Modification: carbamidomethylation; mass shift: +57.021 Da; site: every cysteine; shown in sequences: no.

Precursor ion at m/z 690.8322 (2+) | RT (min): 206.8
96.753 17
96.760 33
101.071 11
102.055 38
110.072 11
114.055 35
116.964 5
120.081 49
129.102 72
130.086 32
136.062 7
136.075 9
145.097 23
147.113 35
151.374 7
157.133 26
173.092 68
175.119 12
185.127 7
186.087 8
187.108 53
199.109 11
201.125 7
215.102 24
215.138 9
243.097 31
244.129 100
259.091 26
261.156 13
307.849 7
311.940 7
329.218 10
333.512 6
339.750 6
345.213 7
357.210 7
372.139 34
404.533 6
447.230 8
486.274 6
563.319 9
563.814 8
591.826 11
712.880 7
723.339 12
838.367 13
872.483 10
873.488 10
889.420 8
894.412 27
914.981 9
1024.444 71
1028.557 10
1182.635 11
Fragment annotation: y1 at 175.119, y4 at 447.230, y6 at 723.339, y7 at 838.367, y8 at 1024.444, b2 at 173.092, b3 at 244.129, b4 at 357.210, a2 at 145.097, a4 at 329.218, imm. Q at 101.071, imm. E at 102.055, imm. F at 120.081
Proposed sequence: TAAIWDFESGQR (99%)
Formula: C61H89N17O20
Mass error: +2.1 ppm
Explained intensity: 38%
Source protein: U5 small nuclear ribonucleoprotein 40 kDa protein (TRIADDRAFT_37206, B3RP89)
Protein positions: 73-84
Residues the ladder does not order: T1-A2, F7-E8, S9-Q11

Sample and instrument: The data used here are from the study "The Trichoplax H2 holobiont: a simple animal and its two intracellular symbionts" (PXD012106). The sample analysed here came from Trichoplax sp. H2. Conditions of this sample: material: whole animals. The peptides come from proteins digested with trypsin. How were the spectra acquired? On Q Exactive, using HCD.